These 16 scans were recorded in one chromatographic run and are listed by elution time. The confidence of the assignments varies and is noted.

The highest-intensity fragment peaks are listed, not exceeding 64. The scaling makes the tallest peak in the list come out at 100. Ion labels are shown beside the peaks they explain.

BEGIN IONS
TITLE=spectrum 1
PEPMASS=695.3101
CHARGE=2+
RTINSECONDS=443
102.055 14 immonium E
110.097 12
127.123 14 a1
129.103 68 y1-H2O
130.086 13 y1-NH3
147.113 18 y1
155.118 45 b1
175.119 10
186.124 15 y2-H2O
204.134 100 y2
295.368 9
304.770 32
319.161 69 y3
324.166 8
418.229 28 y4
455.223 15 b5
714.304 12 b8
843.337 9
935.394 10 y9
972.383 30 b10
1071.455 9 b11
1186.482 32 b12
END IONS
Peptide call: (+26.02)-KGAGDGSDEEVDGK (moderate)
Neutral mass: 1388.606 Da

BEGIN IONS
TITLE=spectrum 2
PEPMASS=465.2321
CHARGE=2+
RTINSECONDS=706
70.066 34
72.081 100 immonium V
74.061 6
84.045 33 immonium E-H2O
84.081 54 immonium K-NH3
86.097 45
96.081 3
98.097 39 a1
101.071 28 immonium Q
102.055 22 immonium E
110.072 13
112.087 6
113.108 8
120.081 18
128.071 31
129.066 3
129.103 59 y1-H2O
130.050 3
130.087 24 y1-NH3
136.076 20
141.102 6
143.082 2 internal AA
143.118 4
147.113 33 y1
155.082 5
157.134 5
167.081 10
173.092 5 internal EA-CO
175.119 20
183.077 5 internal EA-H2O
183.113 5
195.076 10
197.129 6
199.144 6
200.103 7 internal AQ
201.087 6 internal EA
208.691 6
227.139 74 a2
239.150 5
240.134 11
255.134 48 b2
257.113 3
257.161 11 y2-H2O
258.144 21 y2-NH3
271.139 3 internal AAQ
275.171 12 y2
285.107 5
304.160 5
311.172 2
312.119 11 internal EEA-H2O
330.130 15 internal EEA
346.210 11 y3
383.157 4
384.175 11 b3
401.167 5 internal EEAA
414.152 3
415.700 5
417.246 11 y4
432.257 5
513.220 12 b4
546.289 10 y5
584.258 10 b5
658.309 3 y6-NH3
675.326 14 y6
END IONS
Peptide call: (+26.02)-VEEEAAQK (high)
Precursor mass error: -0.6 ppm
Neutral mass: 928.450 Da

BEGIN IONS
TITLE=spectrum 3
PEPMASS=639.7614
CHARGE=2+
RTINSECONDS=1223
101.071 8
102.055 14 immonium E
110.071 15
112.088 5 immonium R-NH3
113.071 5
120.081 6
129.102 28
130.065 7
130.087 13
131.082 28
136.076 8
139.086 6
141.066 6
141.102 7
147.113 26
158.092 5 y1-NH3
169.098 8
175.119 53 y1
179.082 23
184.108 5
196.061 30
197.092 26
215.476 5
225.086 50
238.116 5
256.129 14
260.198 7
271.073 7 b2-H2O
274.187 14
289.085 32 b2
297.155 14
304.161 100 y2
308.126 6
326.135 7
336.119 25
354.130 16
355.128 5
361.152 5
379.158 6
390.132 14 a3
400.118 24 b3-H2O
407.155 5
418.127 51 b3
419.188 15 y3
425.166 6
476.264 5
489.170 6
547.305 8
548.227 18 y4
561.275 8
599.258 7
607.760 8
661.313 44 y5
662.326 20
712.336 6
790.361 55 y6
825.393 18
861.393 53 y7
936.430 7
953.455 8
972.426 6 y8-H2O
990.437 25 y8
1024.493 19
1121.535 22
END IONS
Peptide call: (+27.99)-EMEAELEDER (high)
Molecular formula: C50H79N13O24S
Precursor mass error: +0.1 ppm
Neutral mass: 1277.508 Da

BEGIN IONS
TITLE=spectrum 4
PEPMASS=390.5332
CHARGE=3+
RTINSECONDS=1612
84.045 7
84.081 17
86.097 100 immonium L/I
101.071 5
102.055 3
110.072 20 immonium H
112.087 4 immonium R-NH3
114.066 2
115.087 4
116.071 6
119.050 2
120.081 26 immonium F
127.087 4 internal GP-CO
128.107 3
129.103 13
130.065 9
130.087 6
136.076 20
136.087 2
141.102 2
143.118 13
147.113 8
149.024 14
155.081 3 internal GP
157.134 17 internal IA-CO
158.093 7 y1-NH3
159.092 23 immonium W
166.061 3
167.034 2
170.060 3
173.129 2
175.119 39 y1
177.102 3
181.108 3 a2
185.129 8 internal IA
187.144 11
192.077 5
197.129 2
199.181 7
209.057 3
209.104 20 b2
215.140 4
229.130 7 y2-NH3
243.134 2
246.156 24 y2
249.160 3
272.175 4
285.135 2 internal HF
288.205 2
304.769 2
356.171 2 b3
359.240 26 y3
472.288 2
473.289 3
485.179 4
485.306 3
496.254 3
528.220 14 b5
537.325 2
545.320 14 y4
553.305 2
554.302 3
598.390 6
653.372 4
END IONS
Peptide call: AHFDGPWIAR (very high)
Molecular formula: C55H76N16O13
Precursor mass error: -0.0 ppm
Neutral mass: 1168.578 Da

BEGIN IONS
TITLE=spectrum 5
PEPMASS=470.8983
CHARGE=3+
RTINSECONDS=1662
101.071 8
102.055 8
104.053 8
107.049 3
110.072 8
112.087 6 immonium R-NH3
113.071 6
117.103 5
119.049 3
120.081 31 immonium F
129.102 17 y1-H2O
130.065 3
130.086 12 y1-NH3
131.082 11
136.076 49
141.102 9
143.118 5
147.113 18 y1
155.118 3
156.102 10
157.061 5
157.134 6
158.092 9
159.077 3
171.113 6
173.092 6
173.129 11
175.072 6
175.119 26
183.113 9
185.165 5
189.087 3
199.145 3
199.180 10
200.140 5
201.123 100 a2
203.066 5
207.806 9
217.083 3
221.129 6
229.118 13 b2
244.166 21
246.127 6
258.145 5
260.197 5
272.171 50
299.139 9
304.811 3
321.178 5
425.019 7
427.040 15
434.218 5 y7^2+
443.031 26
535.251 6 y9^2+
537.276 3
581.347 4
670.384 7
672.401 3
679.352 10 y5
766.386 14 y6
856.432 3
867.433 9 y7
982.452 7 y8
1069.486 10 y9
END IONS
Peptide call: DIISDTSGD(+57.02)FRK (moderate)
Neutral mass: 1409.673 Da

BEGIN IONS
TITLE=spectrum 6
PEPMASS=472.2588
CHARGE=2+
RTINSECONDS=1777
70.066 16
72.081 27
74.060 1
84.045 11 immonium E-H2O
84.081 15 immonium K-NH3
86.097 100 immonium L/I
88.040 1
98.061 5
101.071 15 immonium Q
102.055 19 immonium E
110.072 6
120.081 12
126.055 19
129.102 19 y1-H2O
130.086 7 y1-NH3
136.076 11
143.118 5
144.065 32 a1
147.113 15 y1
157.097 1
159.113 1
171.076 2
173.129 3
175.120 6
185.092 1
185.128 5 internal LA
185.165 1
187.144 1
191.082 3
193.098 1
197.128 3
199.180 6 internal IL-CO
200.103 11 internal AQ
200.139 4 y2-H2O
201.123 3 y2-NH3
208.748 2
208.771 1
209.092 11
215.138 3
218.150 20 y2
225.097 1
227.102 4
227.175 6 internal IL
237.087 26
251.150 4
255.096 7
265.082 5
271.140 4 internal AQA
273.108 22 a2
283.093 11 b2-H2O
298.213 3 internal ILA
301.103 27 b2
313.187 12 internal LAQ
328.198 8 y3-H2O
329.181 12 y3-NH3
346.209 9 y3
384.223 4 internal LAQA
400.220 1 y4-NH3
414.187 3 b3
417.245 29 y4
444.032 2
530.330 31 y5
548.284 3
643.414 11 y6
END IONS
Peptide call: (+42.01)-EEILAQAK (high)
Molecular formula: C41H70N10O15
Precursor mass error: +0.9 ppm
Neutral mass: 942.503 Da

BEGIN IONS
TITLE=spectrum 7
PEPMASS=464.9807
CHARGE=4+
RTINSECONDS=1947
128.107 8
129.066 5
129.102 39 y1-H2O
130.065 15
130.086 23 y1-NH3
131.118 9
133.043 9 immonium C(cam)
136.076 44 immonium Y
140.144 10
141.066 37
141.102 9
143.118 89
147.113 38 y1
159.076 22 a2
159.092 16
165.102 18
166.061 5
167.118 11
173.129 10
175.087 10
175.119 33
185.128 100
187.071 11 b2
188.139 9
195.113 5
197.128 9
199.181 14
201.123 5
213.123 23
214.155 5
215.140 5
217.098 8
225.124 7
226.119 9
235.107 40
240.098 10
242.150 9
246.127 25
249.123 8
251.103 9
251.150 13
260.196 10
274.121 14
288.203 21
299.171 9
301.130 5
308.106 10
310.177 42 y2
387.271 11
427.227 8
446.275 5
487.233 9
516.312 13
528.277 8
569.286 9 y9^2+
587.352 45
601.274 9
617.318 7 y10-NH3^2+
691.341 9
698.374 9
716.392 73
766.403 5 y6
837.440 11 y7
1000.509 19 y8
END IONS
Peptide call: ADFC(+57.02)IIHYAGK(+57.02)VDYK (low); else ADFC(+57.02)IIHYAGKVD(+57.02)YK (very low)
Same sequence; the site is what is uncertain.
Neutral mass: 1855.894 Da

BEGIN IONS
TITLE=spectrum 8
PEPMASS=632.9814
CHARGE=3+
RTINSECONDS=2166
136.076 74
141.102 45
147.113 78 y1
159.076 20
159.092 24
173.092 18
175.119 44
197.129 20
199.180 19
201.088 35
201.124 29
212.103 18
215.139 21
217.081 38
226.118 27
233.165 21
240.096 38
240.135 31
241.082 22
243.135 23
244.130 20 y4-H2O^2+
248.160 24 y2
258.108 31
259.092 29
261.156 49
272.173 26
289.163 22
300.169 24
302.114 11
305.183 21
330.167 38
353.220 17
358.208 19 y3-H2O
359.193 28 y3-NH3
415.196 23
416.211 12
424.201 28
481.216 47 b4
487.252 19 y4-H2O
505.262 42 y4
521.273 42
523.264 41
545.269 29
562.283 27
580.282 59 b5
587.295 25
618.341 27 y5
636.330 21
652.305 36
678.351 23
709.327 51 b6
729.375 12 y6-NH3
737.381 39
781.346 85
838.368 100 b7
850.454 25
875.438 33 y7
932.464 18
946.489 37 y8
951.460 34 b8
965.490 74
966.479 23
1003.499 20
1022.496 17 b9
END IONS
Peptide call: H(+57.02)SQAVEELAEQLEQTK (low); else (+57.02)-HSQAVEELAEQLEQTK (very low)
Same sequence; the site is what is uncertain.
Neutral mass: 1895.922 Da

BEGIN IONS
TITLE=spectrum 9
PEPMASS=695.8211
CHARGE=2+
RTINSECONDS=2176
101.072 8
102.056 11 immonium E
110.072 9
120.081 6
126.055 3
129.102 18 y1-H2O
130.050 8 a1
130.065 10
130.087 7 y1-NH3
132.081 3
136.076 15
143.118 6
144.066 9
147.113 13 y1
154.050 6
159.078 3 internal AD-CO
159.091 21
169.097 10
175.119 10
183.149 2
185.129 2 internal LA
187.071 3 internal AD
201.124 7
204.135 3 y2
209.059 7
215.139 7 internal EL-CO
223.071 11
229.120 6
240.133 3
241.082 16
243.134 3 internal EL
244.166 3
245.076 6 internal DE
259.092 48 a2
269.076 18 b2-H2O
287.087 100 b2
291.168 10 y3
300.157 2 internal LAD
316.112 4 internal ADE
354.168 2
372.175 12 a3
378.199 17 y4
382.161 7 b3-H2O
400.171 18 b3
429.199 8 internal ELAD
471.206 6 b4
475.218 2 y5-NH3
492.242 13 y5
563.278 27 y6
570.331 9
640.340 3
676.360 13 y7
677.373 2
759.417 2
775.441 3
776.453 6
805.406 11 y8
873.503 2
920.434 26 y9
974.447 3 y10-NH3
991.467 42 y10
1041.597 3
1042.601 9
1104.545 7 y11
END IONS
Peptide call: (+42.01)-DELADEIANSSGK (moderate)
Neutral mass: 1389.628 Da

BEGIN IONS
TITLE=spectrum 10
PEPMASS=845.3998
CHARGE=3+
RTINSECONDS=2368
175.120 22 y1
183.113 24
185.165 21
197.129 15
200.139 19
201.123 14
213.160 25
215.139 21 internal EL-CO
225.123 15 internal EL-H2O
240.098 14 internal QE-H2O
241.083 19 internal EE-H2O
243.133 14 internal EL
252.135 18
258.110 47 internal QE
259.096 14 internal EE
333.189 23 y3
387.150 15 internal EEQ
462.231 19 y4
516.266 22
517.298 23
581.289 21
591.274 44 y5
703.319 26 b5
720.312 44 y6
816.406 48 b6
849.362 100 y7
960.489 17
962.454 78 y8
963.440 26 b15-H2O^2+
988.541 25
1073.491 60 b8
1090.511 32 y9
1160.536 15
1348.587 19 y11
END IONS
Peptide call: (+57.02)-KM(+15.99)QQNIQELEEQLEEEESAR (very low)
Neutral mass: 2533.178 Da

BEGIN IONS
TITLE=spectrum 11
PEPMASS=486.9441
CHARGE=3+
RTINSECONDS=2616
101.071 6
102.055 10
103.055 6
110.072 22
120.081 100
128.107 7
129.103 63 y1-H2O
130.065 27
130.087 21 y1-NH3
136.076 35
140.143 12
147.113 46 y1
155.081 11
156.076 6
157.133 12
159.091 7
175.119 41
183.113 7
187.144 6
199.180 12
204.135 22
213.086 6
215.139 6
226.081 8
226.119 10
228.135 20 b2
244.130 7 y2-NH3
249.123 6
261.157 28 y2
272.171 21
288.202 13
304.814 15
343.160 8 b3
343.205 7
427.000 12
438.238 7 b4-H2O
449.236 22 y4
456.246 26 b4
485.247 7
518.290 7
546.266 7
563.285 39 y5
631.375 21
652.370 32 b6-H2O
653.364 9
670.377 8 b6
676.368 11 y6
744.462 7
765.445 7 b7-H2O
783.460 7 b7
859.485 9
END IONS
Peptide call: (+42.01)-KGDILTLLNSTNK (high)
Molecular formula: C63H111N17O22
Precursor mass error: +1.0 ppm
Neutral mass: 1457.810 Da

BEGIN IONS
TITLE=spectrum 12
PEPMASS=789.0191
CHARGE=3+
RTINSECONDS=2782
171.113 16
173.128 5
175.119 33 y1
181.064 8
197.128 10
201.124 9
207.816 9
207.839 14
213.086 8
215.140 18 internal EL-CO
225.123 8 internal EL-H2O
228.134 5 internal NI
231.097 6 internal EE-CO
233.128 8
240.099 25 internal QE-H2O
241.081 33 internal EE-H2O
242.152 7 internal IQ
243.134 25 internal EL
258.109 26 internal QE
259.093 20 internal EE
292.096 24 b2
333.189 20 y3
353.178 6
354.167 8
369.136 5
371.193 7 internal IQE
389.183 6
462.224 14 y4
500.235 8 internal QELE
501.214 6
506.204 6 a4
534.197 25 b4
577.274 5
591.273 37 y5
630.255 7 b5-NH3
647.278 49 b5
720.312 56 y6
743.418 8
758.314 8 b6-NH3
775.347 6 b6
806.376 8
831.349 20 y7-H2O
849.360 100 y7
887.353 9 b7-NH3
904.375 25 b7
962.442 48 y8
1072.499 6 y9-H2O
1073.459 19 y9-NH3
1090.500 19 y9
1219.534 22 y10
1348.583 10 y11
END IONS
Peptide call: M(+31.99)QQNIQELEEQLEEEESAR (high)
Molecular formula: C94H153N27O42S
Precursor mass error: -1.4 ppm
Neutral mass: 2364.035 Da

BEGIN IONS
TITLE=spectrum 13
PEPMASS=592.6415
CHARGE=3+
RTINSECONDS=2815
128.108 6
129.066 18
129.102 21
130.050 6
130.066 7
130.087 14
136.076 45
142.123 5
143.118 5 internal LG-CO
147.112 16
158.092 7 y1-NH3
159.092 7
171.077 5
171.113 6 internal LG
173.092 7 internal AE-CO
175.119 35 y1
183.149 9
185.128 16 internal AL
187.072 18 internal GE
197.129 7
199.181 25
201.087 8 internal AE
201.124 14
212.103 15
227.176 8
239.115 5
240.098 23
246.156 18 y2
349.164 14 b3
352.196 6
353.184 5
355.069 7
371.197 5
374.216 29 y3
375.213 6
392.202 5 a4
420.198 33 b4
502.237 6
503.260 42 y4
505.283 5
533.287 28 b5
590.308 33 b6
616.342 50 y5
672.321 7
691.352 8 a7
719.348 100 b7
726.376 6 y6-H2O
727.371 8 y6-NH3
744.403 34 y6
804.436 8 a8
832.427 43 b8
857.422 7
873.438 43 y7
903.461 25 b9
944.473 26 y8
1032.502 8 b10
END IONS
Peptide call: (+26.02)-HGQALGELAEQLEQAR (high)
Precursor mass error: +3.6 ppm
Neutral mass: 1774.903 Da

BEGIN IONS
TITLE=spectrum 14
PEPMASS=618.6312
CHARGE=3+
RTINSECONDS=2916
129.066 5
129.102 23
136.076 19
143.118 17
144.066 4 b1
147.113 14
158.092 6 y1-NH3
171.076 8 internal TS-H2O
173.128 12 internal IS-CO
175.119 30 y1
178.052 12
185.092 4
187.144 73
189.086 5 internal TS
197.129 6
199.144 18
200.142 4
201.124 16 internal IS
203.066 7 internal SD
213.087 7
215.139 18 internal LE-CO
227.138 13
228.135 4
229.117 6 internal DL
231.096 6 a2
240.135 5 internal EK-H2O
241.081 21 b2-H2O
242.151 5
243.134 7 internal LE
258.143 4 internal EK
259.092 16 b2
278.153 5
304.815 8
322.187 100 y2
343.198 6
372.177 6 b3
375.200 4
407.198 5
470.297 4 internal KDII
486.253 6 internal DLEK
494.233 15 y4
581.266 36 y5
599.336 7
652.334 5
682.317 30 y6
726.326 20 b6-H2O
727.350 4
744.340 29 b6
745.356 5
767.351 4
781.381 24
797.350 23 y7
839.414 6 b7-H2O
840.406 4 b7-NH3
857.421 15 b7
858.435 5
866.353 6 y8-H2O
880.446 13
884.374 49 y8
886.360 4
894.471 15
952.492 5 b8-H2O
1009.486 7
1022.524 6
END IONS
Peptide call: (+42.01)-TDLEKDIISDTSGDFR (high)
Molecular formula: C78H124N20O32
Precursor mass error: +1.5 ppm
Neutral mass: 1852.872 Da

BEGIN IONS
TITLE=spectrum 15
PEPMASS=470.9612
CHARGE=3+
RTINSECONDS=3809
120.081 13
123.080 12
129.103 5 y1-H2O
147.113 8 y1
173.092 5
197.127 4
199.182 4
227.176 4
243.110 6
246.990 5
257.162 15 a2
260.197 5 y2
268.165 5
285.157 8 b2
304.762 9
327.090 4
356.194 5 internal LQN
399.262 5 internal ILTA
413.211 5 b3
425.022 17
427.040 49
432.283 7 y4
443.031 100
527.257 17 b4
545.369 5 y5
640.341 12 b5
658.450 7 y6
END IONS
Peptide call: (+57.02)-NLQNLLILTAIK (moderate)
Neutral mass: 1409.862 Da

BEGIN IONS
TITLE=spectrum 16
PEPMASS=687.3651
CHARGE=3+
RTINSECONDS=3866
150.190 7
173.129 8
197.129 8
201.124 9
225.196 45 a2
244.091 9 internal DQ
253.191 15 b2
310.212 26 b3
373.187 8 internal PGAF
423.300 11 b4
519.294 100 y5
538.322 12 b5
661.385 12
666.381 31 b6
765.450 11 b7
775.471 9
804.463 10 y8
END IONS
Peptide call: (+26.02)-IIGLDQVAGM(+15.99)SETALPGAFK (low)
Neutral mass: 2059.073 Da

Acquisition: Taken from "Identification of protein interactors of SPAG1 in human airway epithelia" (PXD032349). Sample: Homo sapiens. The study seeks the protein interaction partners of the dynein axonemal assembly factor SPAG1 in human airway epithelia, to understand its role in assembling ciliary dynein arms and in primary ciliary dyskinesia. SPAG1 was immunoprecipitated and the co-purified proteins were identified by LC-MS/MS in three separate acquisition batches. Protein digestion was performed with trypsin. Acquisition: HCD on Q Exactive HF.